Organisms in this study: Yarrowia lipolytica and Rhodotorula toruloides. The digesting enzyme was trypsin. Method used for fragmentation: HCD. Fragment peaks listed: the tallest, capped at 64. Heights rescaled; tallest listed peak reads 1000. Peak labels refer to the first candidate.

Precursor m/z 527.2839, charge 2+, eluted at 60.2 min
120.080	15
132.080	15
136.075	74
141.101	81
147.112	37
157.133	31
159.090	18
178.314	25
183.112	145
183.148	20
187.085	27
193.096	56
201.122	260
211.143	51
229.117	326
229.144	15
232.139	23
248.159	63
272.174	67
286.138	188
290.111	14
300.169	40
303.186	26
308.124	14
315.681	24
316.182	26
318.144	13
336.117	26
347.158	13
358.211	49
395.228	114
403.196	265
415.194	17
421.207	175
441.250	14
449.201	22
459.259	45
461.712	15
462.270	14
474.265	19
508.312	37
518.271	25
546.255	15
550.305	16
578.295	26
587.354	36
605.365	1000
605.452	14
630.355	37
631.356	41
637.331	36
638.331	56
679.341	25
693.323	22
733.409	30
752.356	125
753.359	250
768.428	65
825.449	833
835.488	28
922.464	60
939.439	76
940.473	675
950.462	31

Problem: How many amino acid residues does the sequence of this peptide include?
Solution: Residue count: 9.

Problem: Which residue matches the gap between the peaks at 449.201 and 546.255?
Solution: Gap of 97.054 observed, consistent with residue mass 97.053 for proline (P).

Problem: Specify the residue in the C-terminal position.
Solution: Residue: lysine (K).

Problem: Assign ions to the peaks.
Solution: imm(F) (120.080), imm(Y) (136.075), y1 (147.112), internal PL-CO (183.148), a2 (201.122), internal PL (211.143), b2 (229.117), y2 (248.159), b3 (286.138), y5^2+ (303.186), internal GYP (318.144), internal DGY (336.117), internal PLF (358.211), y3 (395.228), a4 (421.207), b4 (449.201), internal PLFT (459.259), y4 (508.312), b5 (546.255), y5-H2O (587.354), y5 (605.365), y6 (768.428), y7 (825.449), y8-H2O (922.464), y8 (940.473)

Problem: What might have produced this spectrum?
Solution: {"LDGYPLFTK": "99%"}
Further peaks fit a co-eluting peptide: LWDYLEGR/2 at m/z 526.26, with y2 (232.139), b2 (300.169), b3 (415.194), y4 (474.265), y5 (637.331), y6 (752.356)